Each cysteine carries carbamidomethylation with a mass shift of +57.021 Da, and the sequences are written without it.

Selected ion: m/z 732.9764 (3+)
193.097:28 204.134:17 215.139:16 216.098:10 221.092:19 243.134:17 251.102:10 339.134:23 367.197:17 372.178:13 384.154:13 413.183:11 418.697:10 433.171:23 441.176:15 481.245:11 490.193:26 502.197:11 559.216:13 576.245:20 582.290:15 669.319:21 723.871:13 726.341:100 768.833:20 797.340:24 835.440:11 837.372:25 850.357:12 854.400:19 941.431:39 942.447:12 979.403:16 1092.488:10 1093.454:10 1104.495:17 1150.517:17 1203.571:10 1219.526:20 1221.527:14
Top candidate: GYYGYGPGYDYSQGSTNYGK
P(correct): 0.99
Elemental formula: C100H129N23O34
Theoretical neutral mass: 2195.9072 Da
Matched intensity: 65%
Backbone bonds with an ion: 15 of 19
Source protein: Heterogeneous nuclear ribonucleoprotein A/B (HNRNPAB, Q99729)
Location: 299-318
Protein's organism: Homo sapiens
Precursor neutral mass: 2195.907 Da
What each peak is:
| m/z | ion |
|---|---|
| 726.341 | y7 |
| 941.431 | y9 |
| 193.097 | a2 |
| 837.372 | y8-NH3 |
| 797.340 | y15²⁺ |
| 433.171 | internal-PGYD |
| 669.319 | y6 |
| 1219.526 | y11 |
| 768.833 | y14²⁺ |
| 221.092 | b2 |
| 854.400 | y8 |
| 367.197 | y3 |
| 204.134 | y2 |
| 1104.495 | y10 |
| 441.176 | b4 |
| 582.290 | y5 |
| 384.154 | b3 |
| 481.245 | y4 |
| 413.183 | a4 |
| 418.697 | y8-H2O²⁺ |
| 251.102 | internal-YS |
| 216.098 | internal-SQ |

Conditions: Species: Homo sapiens. Sample details: run type: fraction series; material: cell lysate tryptic digest; method: 2D SCX-RP UHPLC-MS/MS, long gradients; fraction: SCX 10 mM salt step. Ion dissociation was performed by HCD.